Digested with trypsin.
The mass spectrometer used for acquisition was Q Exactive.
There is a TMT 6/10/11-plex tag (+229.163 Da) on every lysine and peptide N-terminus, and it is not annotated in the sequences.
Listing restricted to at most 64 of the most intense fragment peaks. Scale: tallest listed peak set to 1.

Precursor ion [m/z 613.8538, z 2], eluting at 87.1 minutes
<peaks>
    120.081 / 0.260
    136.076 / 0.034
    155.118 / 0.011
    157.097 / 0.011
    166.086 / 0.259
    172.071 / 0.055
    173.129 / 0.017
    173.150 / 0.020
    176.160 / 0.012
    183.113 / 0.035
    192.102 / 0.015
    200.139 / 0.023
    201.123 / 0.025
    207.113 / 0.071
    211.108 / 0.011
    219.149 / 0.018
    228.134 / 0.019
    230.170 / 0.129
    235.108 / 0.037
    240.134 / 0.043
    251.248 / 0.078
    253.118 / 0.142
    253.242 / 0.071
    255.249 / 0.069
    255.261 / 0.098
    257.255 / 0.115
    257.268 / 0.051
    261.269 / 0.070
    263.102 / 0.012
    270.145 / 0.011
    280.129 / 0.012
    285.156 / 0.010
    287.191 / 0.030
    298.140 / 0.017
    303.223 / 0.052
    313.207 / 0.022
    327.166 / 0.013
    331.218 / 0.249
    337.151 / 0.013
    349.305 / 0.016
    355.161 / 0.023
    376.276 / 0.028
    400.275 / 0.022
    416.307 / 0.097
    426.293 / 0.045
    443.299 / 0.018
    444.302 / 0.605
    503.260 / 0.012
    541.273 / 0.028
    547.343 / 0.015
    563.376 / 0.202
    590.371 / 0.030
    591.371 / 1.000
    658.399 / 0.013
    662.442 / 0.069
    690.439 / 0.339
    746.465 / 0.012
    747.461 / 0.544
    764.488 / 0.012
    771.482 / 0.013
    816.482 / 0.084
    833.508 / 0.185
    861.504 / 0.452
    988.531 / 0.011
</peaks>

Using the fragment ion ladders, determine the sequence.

From precursor m/z 613.8538 and charge 2+, the neutral mass comes to 1225.693 Da.

The b ions, taken from the N-terminus, build up from a proton (1.007):
b1 331.218: +330.211 = T with the terminal +229.16
b2 444.302: +113.084 = L/I
b3 591.371: +147.069 = F
b4 690.439: +99.068 = V
b5 747.461: +57.022 = G
b6 861.504: +114.043 = N
Step from the last b ion to MH+ less water: 347.19 = residues left unassigned

The steps fix TLFVGN[gap 347.19], where a mass stands for residues that they leave open. Mass does not tell L from I, so L stands for either.

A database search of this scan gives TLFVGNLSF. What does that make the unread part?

347.19 Da is LSF, whose residues add up to 347.185.
Whole peptide: calculated 1225.691 Da, measured 1225.693.

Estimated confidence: secure
Peaks accounted for:
- 591.371: b3
- 444.302: b2
- 747.461: b5
- 861.504: b6
- 690.439: b4
- 120.081: imm(F)
- 166.086: y1
- 331.218: b1
- 563.376: a3
- 833.508: a6
- 253.118: y2
- 230.170: intact tag
- 416.307: a2
- 662.442: a4
- 172.071: internal-GN
- 303.223: a1
- 426.293: b2-H2O
- 235.108: y2-H2O
- 183.113: internal-LS-H2O
- 201.123: internal-LS
- 200.139: internal-NL-CO
- 228.134: internal-NL
- 173.129: internal-LS-CO
- 157.097: internal-VG
- 285.156: internal-GNL